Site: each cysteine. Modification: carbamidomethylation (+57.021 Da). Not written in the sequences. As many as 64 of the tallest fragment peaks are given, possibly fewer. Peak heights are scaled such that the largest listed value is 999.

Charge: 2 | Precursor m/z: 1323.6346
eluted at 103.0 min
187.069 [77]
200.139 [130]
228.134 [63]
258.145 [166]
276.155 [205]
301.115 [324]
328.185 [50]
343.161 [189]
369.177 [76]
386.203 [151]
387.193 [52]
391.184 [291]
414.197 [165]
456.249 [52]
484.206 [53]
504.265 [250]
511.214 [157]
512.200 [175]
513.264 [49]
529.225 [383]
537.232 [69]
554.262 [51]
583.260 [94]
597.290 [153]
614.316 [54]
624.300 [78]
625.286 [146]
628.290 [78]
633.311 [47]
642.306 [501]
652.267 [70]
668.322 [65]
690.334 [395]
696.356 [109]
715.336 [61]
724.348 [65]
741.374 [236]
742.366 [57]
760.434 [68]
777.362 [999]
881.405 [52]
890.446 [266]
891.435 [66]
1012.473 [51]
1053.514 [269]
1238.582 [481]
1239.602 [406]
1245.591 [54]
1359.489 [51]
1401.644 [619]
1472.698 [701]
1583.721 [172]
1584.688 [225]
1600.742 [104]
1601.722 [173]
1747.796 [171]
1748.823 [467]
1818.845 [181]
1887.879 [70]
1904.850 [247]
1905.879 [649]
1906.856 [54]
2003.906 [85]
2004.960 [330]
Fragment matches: y2 +EK = 276.155 | y3 +D = 391.184 | y4 +I = 504.265 | y5 +E = 633.311 | y6 +G = 690.334 | y7 +S = 777.362 | y8 +I = 890.446 | y9 +Y = 1053.514 | y11 +GQ = 1238.582 | y12 +Y = 1401.644 | y13 +A = 1472.698 | y14 +Q = 1600.742 | y15 +F = 1747.796 | y16 +A = 1818.845 | y17 +S = 1905.879 | y18 +V = 2004.960 | b2 +GE = 187.069 | b3 +N = 301.115 | b4 +I = 414.197 | b5 +D = 529.225 | b6 +I = 642.306 | b7 +V = 741.374 | b12 = 1245.591 | y2-H2O = 258.145 | y14-NH3 = 1583.721 | y17-H2O = 1887.879 | b5-H2O = 511.214 | b5-NH3 = 512.200 | b6-H2O = 624.300 | b6-NH3 = 625.286 | b7-NH3 = 724.348 | a4 = 386.203 | a6 = 614.316 | int. NI-CO = 200.139 | int. NI = 228.134 | int. DIV = 328.185 | int. NID = 343.161
Call: GENIDIVSAFQAYGQYISGEIDEK
Confidence: 99%
Lower-ranked matches: n/a
Precursor mass error: +1.9 ppm
Explained intensity: 76%
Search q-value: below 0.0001
Species: Sordaria macrospora
Order not shown by the fragments: G1-E2, G14-Q15, E23-K24

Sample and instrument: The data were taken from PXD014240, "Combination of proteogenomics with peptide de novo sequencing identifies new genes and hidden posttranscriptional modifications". organism=Sordaria macrospora. The sample: strain: R19027 (wild type); genotype: wild type; genome: PRJNA391581; material: mycelium; time: 7 days; medium: BMM liquid medium; method: trypsin digestion, pH 8. The protease used was trypsin.